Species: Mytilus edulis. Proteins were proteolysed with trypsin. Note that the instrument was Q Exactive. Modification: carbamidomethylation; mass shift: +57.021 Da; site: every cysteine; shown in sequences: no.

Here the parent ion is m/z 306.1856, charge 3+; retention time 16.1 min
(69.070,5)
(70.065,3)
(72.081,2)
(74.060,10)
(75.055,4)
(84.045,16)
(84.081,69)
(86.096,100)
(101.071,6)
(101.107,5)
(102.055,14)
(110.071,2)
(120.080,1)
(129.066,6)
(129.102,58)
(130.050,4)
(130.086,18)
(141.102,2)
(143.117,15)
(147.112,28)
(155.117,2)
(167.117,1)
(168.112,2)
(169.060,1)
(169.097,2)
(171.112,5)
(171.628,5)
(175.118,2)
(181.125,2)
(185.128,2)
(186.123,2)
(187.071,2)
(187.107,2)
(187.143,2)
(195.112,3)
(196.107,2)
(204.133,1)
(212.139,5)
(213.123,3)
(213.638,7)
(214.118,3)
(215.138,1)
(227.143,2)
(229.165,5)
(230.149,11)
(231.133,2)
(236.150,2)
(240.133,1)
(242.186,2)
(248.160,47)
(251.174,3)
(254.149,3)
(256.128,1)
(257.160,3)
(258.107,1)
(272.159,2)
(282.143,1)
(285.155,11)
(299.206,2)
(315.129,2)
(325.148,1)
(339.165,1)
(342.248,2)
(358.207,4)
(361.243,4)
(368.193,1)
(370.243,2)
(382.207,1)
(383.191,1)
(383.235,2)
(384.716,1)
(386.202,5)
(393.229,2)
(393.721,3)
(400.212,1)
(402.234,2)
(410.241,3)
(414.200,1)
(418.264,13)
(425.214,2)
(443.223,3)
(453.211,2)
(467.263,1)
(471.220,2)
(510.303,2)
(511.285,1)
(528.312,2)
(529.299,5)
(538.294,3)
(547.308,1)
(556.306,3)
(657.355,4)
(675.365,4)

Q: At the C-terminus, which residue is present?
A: K, that is, lysine.

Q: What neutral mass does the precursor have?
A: 915.535 Da, which is the difference m/z − 1.00728 multiplied by 3.

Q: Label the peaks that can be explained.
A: {"74.060": "y(1)++", "84.045": "imm. E-H2O", "84.081": "imm. K-NH3", "86.096": "imm. L/I", "101.071": "internal-GA-CO", "101.107": "imm. K", "102.055": "imm. E", "129.066": "internal-GA", "129.102": "y(1)-H2O", "130.086": "y(1)-NH3", "141.102": "b(3)-H2O++", "143.117": "internal-GI-CO", "147.112": "y(1)", "169.060": "internal-EG-H2O", "171.112": "internal-GI", "181.125": "y(3)++", "186.123": "internal-KG", "187.071": "internal-EG", "187.143": "internal-IT-CO", "215.138": "internal-IT", "230.149": "y(2)-H2O", "231.133": "y(2)-NH3", "242.186": "b(2)", "248.160": "y(2)", "254.149": "internal-GIT-H2O", "257.160": "internal-KGA", "258.107": "internal-GAE", "272.159": "internal-GIT", "299.206": "b(3)", "315.129": "internal-GAEG", "342.248": "a(4)", "361.243": "y(3)", "370.243": "b(4)", "386.202": "internal-KGAE", "393.229": "y(8)-H2O++", "393.721": "y(8)-NH3++", "402.234": "y(8)++", "418.264": "y(4)", "528.312": "a(6)", "529.299": "y(5)-H2O", "538.294": "b(6)-H2O", "547.308": "y(5)", "556.306": "b(6)", "657.355": "y(7)-H2O", "675.365": "y(7)"}

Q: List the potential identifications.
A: LKGAEGITK
Confidence: 99%

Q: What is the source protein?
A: LLGL (MEDL_1869, A0A8S3PRL2), residues 632 to 640 (other genes whose proteins hold it: 1).

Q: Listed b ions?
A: b2, b3, b4 and b6.

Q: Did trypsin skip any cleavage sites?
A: 1 in total, after K2.

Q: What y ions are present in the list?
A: y1, y2, y3, y4, y5, y7 and y8.